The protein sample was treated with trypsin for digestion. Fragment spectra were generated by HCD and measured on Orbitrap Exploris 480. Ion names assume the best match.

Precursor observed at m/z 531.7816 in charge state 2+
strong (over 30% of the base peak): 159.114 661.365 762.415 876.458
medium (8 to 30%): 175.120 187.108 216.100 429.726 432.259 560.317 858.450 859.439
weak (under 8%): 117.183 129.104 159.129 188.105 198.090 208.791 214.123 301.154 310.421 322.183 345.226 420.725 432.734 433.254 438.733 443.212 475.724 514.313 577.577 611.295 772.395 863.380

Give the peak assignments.
a2+ = 159.114; y1+ = 175.120; b2+ = 187.108; internal NT-CO = 188.105; internal NT-H2O = 198.090; internal NT = 216.100; b3+ = 301.154; y6-H2O++ = 322.183; y3+ = 345.226; y8-H2O++ = 429.726; y4+ = 432.259; y8++ = 438.733; y5+ = 560.317; y6+ = 661.365; y7+ = 762.415; y8-H2O+ = 858.450; y8-NH3+ = 859.439; y8+ = 876.458

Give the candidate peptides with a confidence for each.
SVNTTQSAVR
Certainty: very strong

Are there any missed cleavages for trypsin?
Missed sites: 0.